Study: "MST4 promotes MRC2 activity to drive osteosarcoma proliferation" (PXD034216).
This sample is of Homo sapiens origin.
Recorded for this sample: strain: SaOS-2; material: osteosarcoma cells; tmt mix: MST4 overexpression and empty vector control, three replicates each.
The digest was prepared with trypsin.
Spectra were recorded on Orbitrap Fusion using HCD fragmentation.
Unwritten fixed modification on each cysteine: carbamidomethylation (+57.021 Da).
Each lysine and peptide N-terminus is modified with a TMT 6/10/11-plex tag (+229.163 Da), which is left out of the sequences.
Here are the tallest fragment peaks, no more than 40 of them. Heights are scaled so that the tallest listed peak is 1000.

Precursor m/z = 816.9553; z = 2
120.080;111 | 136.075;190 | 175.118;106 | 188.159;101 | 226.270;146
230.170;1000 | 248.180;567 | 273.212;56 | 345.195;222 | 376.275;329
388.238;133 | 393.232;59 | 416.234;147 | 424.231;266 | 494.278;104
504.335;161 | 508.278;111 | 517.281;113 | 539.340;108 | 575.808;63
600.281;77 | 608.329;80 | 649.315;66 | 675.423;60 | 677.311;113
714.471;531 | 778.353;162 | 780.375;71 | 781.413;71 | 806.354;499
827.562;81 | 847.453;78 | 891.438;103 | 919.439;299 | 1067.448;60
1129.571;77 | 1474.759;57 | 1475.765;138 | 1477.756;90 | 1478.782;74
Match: DATCELPLQK
P(correct): 0.99
Other possibilities: none
Modifications: only the fixed ones | Chemical formula: C65[13C]8H123N15[15N]2O22S | Precursor error: +0.1 ppm | Source protein: Putative RNA polymerase II subunit B1 CTD phosphatase RPAP2 (RPAP2, Q8IXW5) | Position in protein: 285-294 | Observed mass: 1631.896 Da
Peak annotations: {"230.170": "tag ion", "714.471": "y(4)+", "806.354": "b(5)+", "376.275": "y(1)+", "919.439": "b(6)+", "345.195": "b(1)+", "504.335": "y(2)+", "416.234": "b(2)+", "388.238": "a(2)+", "677.311": "b(4)+", "517.281": "b(3)+", "891.438": "a(6)+", "827.562": "y(5)+", "1129.571": "b(8)+", "649.315": "a(4)+"}